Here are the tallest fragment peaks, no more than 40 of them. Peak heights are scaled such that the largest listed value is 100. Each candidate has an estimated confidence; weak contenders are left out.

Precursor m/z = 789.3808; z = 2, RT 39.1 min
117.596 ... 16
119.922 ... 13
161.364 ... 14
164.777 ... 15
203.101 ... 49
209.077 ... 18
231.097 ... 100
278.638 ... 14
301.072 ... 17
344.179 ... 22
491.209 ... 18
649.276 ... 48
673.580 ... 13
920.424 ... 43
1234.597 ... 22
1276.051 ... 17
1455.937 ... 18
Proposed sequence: TEISQVGTISAN(+0.98)NDK
Estimated probability: 0.50
Also possible: TEISQVGTISANN(+0.98)DK [0.40]
From protein: Chaperonin GroEL (groEL, A0A0K2G9S5); Protein positions: 141-155; Species: Nitrospira moscoviensis; Measured neutral mass: 1576.747 Da
Peak identities (best match): 231.097 b2 | 203.101 a2 | 649.276 y6 | 920.424 y9 | 1234.597 y12 | 344.179 b3 | 491.209 y4

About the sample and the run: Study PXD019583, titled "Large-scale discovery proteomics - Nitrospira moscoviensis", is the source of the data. The sample was taken from Nitrospira moscoviensis. Experimental condition: run type: fraction series; strain: M-1; genome: NZ_CP011801.1; material: cells; medium: NOB mineral salts medium with nitrite; setting: membrane bioreactor, steady state; extract: soluble protein fraction, high pH reversed-phase fractionated; fraction: high pH fraction 1. Protein digestion was performed with trypsin. Data acquired on Q Exactive.